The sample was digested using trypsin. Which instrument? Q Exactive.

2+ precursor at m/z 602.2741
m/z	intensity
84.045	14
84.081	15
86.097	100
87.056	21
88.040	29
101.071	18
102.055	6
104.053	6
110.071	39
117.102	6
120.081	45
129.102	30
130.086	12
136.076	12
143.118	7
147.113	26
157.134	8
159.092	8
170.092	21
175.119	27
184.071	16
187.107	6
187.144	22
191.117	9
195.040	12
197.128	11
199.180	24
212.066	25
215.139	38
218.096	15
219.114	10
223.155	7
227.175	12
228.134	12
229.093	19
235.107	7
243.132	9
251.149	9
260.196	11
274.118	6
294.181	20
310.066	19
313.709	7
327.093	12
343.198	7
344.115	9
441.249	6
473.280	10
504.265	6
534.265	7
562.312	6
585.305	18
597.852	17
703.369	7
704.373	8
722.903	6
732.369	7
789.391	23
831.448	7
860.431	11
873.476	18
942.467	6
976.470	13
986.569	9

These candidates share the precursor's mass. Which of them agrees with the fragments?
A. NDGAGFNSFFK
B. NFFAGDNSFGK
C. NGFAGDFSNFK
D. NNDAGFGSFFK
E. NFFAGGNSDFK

D
In terms of matched b and y ions, the counts are 4 for A, 1 for B, 2 for C, 8 for D and 2 for E.

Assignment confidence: 99%
Peaks accounted for: 120.081 [imm(F)], 129.102 [y1-H2O], 88.040 [imm(D)], 147.113 [y1], 212.066 [b2-NH3], 789.391 [y7], 87.056 [a1], 294.181 [y2], 229.093 [b2], 585.305 [y5], 84.081 [imm(K-NH3)], 327.093 [b3-NH3], 130.086 [y1-NH3], 860.431 [y8], 732.369 [y6], 441.249 [y3]